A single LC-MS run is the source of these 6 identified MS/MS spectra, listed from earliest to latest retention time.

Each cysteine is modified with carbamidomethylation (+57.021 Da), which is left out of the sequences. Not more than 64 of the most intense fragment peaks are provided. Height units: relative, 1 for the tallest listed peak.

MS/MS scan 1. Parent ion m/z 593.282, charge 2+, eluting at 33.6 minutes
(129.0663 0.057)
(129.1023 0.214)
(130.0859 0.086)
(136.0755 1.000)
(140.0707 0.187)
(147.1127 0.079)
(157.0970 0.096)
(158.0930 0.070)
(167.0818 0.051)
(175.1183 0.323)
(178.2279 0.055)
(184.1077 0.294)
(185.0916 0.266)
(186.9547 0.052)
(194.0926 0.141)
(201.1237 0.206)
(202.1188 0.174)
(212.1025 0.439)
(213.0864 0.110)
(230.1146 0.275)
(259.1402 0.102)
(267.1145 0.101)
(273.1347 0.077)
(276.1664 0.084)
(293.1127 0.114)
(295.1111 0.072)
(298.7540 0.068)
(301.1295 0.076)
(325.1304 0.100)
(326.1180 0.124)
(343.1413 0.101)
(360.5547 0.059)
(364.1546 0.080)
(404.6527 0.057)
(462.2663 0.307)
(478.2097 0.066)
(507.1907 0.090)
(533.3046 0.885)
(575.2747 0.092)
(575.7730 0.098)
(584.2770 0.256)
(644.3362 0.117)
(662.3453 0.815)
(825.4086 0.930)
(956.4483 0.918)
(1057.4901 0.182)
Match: QTMYEASVTR
Estimated confidence: high, 99%
Formula: C49H80N14O18S
Source protein: oligopeptidase A (prlC, Q1LP49)
Neutral mass: 1184.549 Da
Fragment matches:
175.1183  y1
276.1664  y2
462.2663  y4
533.3046  y5
662.3453  y6
825.4086  y7
956.4483  y8
1057.4901  y9
230.1146  b2
158.0930  y1-NH3
259.1402  y2-NH3
644.3362  y6-H2O
212.1025  b2-H2O
213.0864  b2-NH3
343.1413  b3-H2O
507.1907  b4-NH3
202.1188  a2
584.2770  p-H2O++
201.1237  internal VT
267.1145  internal MY-CO
293.1127  internal YE
295.1111  internal MY
136.0755  imm(Y)

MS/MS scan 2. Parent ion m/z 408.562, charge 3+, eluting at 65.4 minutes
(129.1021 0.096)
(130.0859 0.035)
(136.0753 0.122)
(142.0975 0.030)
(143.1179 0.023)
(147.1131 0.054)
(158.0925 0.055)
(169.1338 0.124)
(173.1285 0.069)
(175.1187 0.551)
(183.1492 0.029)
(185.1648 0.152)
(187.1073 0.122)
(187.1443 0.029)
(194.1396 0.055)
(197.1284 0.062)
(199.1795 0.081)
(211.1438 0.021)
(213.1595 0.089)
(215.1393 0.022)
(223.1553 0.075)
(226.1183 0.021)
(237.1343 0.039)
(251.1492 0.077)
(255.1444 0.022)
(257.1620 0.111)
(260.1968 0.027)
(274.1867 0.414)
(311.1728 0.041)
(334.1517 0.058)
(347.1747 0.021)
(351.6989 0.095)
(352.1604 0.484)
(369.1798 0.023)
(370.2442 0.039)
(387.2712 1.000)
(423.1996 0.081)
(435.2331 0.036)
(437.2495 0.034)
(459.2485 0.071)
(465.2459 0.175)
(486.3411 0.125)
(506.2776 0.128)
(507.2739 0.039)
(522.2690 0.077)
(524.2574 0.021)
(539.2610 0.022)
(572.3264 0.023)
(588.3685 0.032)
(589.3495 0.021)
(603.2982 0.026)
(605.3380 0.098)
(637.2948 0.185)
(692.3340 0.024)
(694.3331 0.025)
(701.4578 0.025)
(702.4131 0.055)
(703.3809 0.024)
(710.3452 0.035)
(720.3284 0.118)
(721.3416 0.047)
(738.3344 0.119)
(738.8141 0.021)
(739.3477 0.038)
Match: DVHIGDTVIVR
Estimated confidence: high, 99%
Formula: C53H90N16O17
Source protein: DNA ligase (ligA, Q1LNG5)
Neutral mass: 1222.664 Da
Fragment matches:
175.1187  y1
274.1867  y2
387.2712  y3
194.1396  y3++
486.3411  y4
702.4131  y6
352.1604  b3
465.2459  b4
522.2690  b5
637.2948  b6
738.3344  b7
158.0925  y1-NH3
257.1620  y2-NH3
370.2442  y3-NH3
334.1517  b3-H2O
720.3284  b7-H2O
187.1073  a2
437.2495  a4
710.3452  a7
185.1648  internal VI-CO
213.1595  internal VI
223.1553  internal HI-CO
237.1343  internal VH
251.1492  internal HI
423.1996  internal HIGD

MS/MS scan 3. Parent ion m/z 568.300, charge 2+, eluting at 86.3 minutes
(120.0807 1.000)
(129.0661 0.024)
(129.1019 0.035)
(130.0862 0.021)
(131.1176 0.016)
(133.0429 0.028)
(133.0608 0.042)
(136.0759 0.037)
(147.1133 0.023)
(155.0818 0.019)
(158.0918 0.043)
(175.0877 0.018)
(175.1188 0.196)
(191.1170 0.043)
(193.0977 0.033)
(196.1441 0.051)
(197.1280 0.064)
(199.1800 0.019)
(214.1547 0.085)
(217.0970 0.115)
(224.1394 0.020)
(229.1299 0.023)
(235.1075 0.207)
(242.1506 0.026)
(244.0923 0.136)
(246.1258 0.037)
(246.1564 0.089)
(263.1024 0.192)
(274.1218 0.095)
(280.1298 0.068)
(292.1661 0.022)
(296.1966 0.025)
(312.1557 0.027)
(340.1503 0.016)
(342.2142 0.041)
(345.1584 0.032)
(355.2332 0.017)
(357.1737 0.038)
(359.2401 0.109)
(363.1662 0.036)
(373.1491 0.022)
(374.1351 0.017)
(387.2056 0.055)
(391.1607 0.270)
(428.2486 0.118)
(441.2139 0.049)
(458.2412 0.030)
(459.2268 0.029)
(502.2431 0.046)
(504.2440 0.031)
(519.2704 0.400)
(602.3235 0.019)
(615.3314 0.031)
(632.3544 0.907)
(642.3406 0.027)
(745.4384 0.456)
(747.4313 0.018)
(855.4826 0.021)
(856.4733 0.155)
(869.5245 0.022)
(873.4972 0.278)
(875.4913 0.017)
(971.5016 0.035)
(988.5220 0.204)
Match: FDQILCLAR
Estimated confidence: high, 99%
Formula: C50H82N14O14S
Source protein: Phosphoribosyltransferase (PRTase) (Rmet_2095, Q1LLK2)
Neutral mass: 1134.585 Da
Fragment matches:
175.1188  y1
246.1564  y2
359.2401  y3
519.2704  y4
632.3544  y5
745.4384  y6
873.4972  y7
988.5220  y8
263.1024  b2
391.1607  b3
504.2440  b4
158.0918  y1-NH3
229.1299  y2-NH3
342.2142  y3-NH3
502.2431  y4-NH3
615.3314  y5-NH3
856.4733  y7-NH3
971.5016  y8-NH3
373.1491  b3-H2O
374.1351  b3-NH3
235.1075  a2
363.1662  a3
214.1547  internal QI-CO
242.1506  internal QI
244.0923  internal DQ
246.1258  internal LC-CO
274.1218  internal LC
345.1584  internal CLA
355.2332  internal QIL
357.1737  internal DQI
387.2056  internal ILC
458.2412  internal LCLA
120.0807  imm(F)
133.0429  imm(C(cam))

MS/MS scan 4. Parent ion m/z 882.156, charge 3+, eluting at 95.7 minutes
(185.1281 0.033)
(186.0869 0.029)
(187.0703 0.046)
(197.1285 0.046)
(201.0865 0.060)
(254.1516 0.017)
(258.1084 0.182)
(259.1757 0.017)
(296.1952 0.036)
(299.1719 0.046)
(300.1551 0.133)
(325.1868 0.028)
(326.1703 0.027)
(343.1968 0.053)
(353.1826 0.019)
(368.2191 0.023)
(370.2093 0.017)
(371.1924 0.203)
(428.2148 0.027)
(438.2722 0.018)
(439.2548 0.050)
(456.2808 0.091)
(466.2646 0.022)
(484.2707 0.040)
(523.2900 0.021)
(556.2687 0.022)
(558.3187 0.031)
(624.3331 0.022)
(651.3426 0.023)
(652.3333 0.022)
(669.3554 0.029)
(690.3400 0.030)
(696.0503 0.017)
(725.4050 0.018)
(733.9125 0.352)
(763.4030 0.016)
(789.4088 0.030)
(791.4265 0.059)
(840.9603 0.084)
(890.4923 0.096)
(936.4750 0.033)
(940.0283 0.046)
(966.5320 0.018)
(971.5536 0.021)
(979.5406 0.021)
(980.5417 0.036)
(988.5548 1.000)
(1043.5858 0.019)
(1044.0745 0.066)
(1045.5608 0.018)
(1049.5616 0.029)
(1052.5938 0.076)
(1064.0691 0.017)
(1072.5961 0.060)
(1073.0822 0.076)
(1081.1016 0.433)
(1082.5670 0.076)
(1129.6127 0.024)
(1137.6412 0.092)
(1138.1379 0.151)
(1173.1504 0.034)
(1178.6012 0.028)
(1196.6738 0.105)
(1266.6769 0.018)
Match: LGEALGQPVVVDNRPGAGGTIGGALVAR
Estimated confidence: fairly high, 90%
Formula: C114H194N36O36
Source protein: Extra-cytoplasmic solute receptor protein (bug, Q1LCI9)
Neutral mass: 2643.446 Da
Fragment matches:
971.5536  y11
1196.6738  y14
733.9125  y16++
791.4265  y17++
840.9603  y18++
890.4923  y19++
940.0283  y20++
988.5548  y21++
1052.5938  y22++
1081.1016  y23++
1137.6412  y24++
1173.1504  y25++
300.1551  b3
371.1924  b4
669.3554  b7
725.4050  y16-NH3++
979.5406  y21-H2O++
1043.5858  y22-H2O++
1044.0745  y22-NH3++
353.1826  b4-H2O
466.2646  b5-H2O
523.2900  b6-H2O
651.3426  b7-H2O
652.3333  b7-NH3
936.4750  b20-NH3++
1049.5616  b23-H2O++
343.1968  a4
185.1281  internal AL
186.0869  internal GQ
187.0703  internal GE
197.1285  internal PV
201.0865  internal EA
258.1084  internal GEA
296.1952  internal PVV
299.1719  internal LGQ
325.1868  internal QPV
370.2093  internal ALGQ
428.2148  internal VVDN
624.3331  internal PVVVDN
1138.1379  y24++ 13C

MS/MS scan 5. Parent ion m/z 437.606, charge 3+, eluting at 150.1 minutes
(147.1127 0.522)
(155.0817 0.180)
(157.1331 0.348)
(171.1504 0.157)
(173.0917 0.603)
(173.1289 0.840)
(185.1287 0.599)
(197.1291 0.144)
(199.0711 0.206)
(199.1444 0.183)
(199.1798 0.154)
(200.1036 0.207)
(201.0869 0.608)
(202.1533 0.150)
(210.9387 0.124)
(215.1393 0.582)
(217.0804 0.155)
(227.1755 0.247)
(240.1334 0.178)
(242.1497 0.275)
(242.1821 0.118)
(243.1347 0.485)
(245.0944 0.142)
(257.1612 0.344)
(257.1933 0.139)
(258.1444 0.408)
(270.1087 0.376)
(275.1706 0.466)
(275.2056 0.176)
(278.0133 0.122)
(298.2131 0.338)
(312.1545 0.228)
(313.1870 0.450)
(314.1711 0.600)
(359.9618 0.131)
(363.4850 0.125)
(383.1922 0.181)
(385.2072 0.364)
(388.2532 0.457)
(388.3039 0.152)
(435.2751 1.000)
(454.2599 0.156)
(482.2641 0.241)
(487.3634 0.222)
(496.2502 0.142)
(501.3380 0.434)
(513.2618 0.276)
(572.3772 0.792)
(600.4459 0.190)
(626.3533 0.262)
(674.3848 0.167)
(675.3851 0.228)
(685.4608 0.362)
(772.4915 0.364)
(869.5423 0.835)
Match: AELAQLLALLQK
Estimated confidence: high, 99%
Formula: C60H107N15O17
Source protein: Acetyl-coenzyme A carboxylase carboxyl transferase subunit beta (accD, Q1LKI5)
Neutral mass: 1309.796 Da
Fragment matches:
147.1127  y1
275.1706  y2
388.2532  y3
501.3380  y4
572.3772  y5
685.4608  y6
201.0869  b2
314.1711  b3
385.2072  b4
513.2618  b5
626.3533  b6
257.1612  y2-H2O
258.1444  y2-NH3
173.0917  a2
298.2131  internal LLA
313.1870  internal LAQ

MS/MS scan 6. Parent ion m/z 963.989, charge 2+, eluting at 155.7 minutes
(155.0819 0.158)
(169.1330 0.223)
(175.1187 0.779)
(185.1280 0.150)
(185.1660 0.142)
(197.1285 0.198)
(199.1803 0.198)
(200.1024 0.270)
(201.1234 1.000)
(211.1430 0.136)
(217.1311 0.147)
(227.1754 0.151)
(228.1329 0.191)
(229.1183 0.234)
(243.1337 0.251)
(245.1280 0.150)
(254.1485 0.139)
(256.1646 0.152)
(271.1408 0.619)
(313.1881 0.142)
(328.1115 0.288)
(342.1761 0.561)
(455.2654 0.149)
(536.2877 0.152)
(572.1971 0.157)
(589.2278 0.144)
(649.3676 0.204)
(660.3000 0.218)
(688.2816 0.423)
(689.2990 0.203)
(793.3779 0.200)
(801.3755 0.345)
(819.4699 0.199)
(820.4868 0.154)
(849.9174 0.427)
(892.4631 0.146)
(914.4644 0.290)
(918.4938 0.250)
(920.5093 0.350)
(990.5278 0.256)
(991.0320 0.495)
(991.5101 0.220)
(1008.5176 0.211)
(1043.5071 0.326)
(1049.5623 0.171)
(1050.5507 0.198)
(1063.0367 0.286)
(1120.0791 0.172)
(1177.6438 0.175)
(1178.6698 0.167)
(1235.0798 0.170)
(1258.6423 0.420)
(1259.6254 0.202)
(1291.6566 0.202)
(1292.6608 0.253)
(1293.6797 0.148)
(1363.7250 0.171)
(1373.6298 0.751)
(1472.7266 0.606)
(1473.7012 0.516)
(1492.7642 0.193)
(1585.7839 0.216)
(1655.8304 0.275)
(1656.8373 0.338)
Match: AAQALVDSYFEALEMIR
Estimated confidence: fairly high, 90%
Formula: C86H135N21O27S
Source protein: Taurine ABC-type transporter, periplasmic component (tauA, Q1LJE4)
Neutral mass: 1925.963 Da
Fragment matches:
175.1187  y1
1008.5176  y8
1373.6298  y11
1472.7266  y12
1585.7839  y13
1656.8373  y14
271.1408  b3
342.1761  b4
455.2654  b5
991.5101  y8-NH3
313.1881  internal QAL

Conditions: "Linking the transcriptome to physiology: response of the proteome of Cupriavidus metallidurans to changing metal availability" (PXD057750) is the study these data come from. The sample originates from Cupriavidus metallidurans CH34. Experimental condition: medium: Tris-buffered mineral salt medium with sodium gluconate. The proteins underwent trypsin digestion. Mass spectrometer Orbitrap Exploris 480, fragmentation HCD.